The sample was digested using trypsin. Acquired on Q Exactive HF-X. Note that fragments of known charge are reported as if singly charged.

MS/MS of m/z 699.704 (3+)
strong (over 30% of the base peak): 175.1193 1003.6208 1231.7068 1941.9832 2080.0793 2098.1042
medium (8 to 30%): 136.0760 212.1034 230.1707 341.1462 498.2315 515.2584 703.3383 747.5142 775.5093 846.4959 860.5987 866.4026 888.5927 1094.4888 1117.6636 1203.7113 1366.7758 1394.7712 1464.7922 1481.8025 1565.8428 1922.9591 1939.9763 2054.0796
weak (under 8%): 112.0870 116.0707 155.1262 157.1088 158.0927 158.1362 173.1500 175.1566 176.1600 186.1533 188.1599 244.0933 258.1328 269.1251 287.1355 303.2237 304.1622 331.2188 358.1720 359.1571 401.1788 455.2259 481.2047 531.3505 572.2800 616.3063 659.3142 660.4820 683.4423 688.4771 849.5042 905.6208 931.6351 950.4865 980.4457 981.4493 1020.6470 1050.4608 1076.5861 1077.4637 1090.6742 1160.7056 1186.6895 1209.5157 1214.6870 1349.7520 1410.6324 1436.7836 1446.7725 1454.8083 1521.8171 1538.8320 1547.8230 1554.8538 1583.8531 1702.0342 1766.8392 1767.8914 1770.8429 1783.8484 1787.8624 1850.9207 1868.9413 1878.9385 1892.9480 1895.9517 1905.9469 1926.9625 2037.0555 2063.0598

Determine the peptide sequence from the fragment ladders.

The neutral mass is 2096.090 Da for the 3+ precursor at m/z 699.704.

y ladder, starting at 19.018 for water plus a proton, read from the C-terminus:
y1 175.1193: +156.1015 = R
y2 304.1622: +129.0429 = E
y4 515.2584: +211.0962 = perhaps N + P (order unknown)
y5 616.3063: +101.0479 = T
y6 703.3383: +87.0320 = S
y7 866.4026: +163.0643 = Y
y8 980.4457: +114.0431 = N
y9 1094.4888: +114.0431 = N
y10 1209.5157: +115.0269 = D
From the last y ion to the whole peptide (MH+): 887.58 = an unresolved gap

b ladder, starting at 1.007 for a proton, read from the N-terminus:
b1 331.2188: +330.2115 = T with the terminal +229.16
b2 688.4771: +357.2583 = K(+229.16)
b3 775.5093: +87.0322 = S
b4 888.5927: +113.0834 = L/I
b5 1003.6208: +115.0281 = D
b6 1117.6636: +114.0428 = N
b7 1231.7068: +114.0432 = N
b8 1394.7712: +163.0644 = Y
b9 1481.8025: +87.0313 = S

Putting the steps together: (+229.16)-TK(+229.16)SLDNNYST[211.0962 Da]ER. This is not a full sequence. Leu and Ile weigh the same, so both are written L.

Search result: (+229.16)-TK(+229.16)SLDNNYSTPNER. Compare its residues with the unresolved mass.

211.0962 = PN (calculated 211.096)
Peptide mass: 2096.090 Da (calculated).

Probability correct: 0.99
Annotation: 112.0870 imm(R-NH3), 136.0760 imm(Y), 157.1088 y(1)-H2O, 158.0927 y(1)-NH3, 175.1193 y(1), 212.1034 PN internal, 230.1707 intact tag, 244.0933 NE internal, 258.1328 y(4)++, 287.1355 y(2)-NH3, 303.2237 a(1), 304.1622 y(2), 331.2188 b(1), 341.1462 PNE internal, 401.1788 y(3)-NH3, 498.2315 y(4)-NH3, 515.2584 y(4), 616.3063 y(5), 660.4820 a(2), 688.4771 b(2), 703.3383 y(6), 747.5142 a(3), 775.5093 b(3), 860.5987 a(4), 866.4026 y(7), 888.5927 b(4), 980.4457 y(8), 1003.6208 b(5), 1077.4637 y(9)-NH3, 1094.4888 y(9), 1117.6636 b(6), 1203.7113 a(7), 1209.5157 y(10), 1214.6870 b(7)-NH3, 1231.7068 b(7), 1366.7758 a(8), 1394.7712 b(8), 1481.8025 b(9), 1905.9469 b(13)-NH3